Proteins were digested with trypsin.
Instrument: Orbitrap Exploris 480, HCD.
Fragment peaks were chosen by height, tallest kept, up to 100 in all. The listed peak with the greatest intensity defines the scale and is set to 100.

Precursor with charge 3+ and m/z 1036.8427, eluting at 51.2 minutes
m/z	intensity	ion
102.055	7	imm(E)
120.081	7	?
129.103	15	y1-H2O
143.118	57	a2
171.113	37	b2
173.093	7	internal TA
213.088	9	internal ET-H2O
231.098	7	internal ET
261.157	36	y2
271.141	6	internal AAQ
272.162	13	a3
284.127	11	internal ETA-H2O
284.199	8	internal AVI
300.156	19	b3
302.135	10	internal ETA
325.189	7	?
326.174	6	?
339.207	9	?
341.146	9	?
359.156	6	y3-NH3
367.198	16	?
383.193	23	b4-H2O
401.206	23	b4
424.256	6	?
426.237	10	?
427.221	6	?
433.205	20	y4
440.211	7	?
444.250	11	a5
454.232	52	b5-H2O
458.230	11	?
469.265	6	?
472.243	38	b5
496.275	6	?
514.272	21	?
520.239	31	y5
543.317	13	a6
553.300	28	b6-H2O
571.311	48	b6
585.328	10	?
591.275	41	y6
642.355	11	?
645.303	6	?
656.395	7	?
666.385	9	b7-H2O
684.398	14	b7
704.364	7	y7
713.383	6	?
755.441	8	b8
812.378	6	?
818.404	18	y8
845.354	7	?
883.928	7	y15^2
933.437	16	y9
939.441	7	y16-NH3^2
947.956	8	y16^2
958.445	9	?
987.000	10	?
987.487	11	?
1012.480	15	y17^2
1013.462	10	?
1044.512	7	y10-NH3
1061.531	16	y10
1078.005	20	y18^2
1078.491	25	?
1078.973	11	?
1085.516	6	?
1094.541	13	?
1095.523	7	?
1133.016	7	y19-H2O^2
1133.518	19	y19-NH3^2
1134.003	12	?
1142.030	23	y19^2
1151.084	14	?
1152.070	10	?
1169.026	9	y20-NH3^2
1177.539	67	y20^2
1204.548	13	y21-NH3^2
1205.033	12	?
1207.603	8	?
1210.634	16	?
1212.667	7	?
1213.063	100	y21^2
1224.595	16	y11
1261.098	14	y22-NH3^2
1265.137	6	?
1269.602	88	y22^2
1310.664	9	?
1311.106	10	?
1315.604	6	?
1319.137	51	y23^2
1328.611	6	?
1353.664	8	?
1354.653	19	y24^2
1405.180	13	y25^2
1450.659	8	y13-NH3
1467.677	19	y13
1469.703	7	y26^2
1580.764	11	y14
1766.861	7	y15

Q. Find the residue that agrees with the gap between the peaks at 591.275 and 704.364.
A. The separation is 113.089, consistent with leucine or isoleucine (L/I) at residue mass 113.084.

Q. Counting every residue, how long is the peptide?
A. A total of 28 residues.

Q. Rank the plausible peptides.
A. GIETAVIAAQMEQWLNEYKDNIASGDNK 99%

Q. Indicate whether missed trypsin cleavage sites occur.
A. 1 altogether: after K19.

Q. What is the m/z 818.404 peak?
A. m/z 818.404 is identified as y8, representing the last 8 residues (NIASGDNK), charge 1+.